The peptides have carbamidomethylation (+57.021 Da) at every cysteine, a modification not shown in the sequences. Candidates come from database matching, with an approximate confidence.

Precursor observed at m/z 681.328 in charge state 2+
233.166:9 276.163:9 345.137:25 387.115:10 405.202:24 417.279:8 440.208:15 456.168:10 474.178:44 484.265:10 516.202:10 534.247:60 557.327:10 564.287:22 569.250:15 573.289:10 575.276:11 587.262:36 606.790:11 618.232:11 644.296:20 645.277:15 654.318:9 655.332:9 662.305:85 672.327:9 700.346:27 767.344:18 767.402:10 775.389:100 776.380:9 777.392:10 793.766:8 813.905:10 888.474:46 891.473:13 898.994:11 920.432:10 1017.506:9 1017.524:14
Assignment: DTQELLQEETR
Reliability: 99%
Other candidates: none
Calculated mass: 1360.6470 Da | Bond coverage: 8 of 10 | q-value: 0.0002 | Observed mass: 1360.641 Da
Labelled peaks:
- y2, 276.16
- b3, 345.14
- y3, 405.20
- b4-H2O, 456.17
- b4, 474.18
- y4, 534.25
- y9-H2O^2, 564.29
- b5-H2O, 569.25
- y9^2, 573.29
- b5, 587.26
- y5-H2O, 644.30
- y5-NH3, 645.28
- y5, 662.31
- parent-H2O^2, 672.33
- b6, 700.35
- y6, 775.39
- y7, 888.47
- y8, 1017.52

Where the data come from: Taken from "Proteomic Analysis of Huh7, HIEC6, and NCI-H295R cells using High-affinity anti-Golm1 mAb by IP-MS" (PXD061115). organism=Homo sapiens. The sample: strain: NCI-H295R; treatment: control IgG pull-down; extract: immunoprecipitation. Protein cleavage by trypsin. Instrument = Bruker Daltonics timsTOF series.